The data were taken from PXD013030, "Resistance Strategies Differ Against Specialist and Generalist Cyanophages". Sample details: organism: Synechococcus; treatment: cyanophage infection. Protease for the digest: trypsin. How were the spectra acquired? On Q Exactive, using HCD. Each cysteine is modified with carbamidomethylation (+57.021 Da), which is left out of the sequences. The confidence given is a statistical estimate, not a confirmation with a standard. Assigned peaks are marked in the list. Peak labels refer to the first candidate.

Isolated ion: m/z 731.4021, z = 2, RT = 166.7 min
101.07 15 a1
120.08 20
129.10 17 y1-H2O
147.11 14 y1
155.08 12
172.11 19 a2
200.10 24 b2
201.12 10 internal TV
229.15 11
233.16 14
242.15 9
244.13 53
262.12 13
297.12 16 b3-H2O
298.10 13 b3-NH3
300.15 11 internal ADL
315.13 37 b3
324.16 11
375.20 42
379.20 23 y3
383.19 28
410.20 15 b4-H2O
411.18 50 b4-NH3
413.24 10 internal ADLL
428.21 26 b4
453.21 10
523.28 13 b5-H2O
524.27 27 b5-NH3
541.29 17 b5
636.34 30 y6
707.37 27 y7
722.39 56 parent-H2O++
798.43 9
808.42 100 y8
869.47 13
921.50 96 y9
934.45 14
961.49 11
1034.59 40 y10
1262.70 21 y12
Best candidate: QADLLITAGTVTMK (confidence 0.99)
Chemical formula: C63H112N16O21S
Calculated mass: 1460.7909 Da
Precursor mass error: -0.8 ppm
Share of listed intensity explained: 73%
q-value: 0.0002